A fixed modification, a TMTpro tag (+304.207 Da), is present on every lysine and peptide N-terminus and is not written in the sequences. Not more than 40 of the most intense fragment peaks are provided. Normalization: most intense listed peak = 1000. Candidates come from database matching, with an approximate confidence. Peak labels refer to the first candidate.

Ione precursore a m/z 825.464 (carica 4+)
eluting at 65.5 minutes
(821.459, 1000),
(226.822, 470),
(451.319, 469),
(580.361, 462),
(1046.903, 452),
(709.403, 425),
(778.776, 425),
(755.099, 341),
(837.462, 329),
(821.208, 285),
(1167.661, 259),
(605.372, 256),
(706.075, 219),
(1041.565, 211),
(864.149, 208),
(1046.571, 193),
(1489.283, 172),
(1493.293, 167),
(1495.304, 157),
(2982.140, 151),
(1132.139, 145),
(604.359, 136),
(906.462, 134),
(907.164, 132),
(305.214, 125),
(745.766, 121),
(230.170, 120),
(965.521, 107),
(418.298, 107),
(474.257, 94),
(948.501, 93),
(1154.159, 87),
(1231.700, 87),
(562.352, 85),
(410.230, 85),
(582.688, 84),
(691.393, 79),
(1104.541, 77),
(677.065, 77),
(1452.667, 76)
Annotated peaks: 451.32 = y1; 580.36 = y2; 709.40 = y3; 837.46 = y4; 965.52 = y5; 418.30 = b1; 562.35 = b3; 605.37 = b6²⁺; 582.69 = b11³⁺; 677.07 = b13³⁺; 706.08 = b14³⁺; 1132.14 = b15²⁺; 755.10 = b15³⁺; 1167.66 = b16²⁺; 778.78 = b16³⁺; 1231.70 = b17²⁺; 821.46 = b17³⁺; 864.15 = b18³⁺; 907.16 = b19³⁺; 691.39 = y3-H2O; 410.23 = y4-H2O²⁺; 948.50 = y5-NH3; 474.26 = y5-H2O²⁺; 821.21 = p-NH3⁴⁺; 305.21 = cleaved tag
Peptide: LGSSQKPSRPVPWSFAQQEEK [near certain]
Elemental formula: C130[13C]21H239N33[15N]6O42; Calculated monoisotopic mass: 3297.8291 Da; Matched intensity: 69%; Bond coverage: 12 of 20; Organism: Bdellovibrio bacteriovorus; Observed mass: 3297.827 Da; Stretches of unproven order: G2-S3, S4-K6, P7-V11, P12-W13

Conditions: The biological source of the sample is Bdellovibrio bacteriovorus HD100. Sample conditions: strain: HD100 and K-12 MG1655; material: cell pellet; genotype: wild type; medium: Ca/HEPES buffer. Peptides were generated by digestion with trypsin. Instrument for these spectra: Orbitrap Fusion Lumos.